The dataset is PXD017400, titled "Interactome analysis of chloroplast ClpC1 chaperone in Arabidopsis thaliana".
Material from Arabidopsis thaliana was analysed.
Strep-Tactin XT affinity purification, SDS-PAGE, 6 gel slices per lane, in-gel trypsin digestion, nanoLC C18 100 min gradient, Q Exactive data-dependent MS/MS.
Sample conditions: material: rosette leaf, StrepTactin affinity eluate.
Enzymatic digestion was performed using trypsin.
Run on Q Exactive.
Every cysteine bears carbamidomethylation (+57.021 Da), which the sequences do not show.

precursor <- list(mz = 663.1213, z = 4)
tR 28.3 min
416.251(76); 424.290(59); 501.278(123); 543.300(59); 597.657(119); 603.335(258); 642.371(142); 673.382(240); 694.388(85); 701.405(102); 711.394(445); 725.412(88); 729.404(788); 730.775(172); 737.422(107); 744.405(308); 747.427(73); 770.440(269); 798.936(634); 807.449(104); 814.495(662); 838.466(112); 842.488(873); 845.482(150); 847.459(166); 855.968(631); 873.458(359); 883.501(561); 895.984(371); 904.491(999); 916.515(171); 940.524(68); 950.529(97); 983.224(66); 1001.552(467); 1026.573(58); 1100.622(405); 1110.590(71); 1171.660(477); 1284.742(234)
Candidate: WRTVVSIPNGPSALAVKEAAWGLAR
Confidence: 0.99
Mods: none
Error: +0.4 ppm
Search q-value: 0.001
Measured neutral mass: 2648.456 Da
Matched peaks:
- y6, 673.382
- y7, 744.405
- y8, 873.458
- y9, 1001.552
- y9^2, 501.278
- y10, 1100.622
- y11, 1171.660
- y12, 1284.742
- y15^2, 770.440
- y16^2, 798.936
- y17^2, 855.968
- y18^2, 904.491
- y18^3, 603.335
- b4, 543.300
- b5, 642.371
- b6, 729.404
- b7, 842.488
- b10, 1110.590
- y17-17^2, 847.459
- y18-17^2, 895.984
- b6-18, 711.394
- a6, 701.405
- a7, 814.495